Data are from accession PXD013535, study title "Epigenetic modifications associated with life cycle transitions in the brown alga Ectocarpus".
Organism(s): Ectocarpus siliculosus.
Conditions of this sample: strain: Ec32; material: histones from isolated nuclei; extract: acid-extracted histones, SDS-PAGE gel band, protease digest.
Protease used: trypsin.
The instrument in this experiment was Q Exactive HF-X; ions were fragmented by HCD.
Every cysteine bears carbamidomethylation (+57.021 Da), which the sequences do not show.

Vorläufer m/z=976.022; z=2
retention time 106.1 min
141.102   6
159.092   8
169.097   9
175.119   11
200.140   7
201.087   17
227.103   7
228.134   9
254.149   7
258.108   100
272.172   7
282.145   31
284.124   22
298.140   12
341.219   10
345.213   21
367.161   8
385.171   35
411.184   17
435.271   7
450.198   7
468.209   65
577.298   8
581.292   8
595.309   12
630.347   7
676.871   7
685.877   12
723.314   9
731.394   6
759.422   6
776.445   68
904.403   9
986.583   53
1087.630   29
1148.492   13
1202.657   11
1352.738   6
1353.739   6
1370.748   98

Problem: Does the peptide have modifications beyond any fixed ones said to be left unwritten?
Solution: The answer is yes: cyclisation to pyroglutamate on the N-terminus.

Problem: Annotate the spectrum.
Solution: 141.102 PA-CO internal; 169.097 PA internal; 175.119 y1; 201.087 AE internal; 254.149 a3; 258.108 AEG internal; 282.145 b3; 284.124 PAD internal; 385.171 PADT internal; 411.184 b4; 435.271 y3; 450.198 b5-H2O; 468.209 b5; 581.292 b6; 595.309 PADTPL internal; 676.871 y12-H2O++; 685.877 y12++; 759.422 y6-NH3; 776.445 y6; 986.583 y8; 1087.630 y9; 1202.657 y10; 1352.738 y12-H2O; 1353.739 y12-H2O iso1; 1370.748 y12

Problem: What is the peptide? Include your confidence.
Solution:
1. (pyro)-QVAEGLPADTPLPPFFLR | 99%

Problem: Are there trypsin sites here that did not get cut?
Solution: Zero missed sites.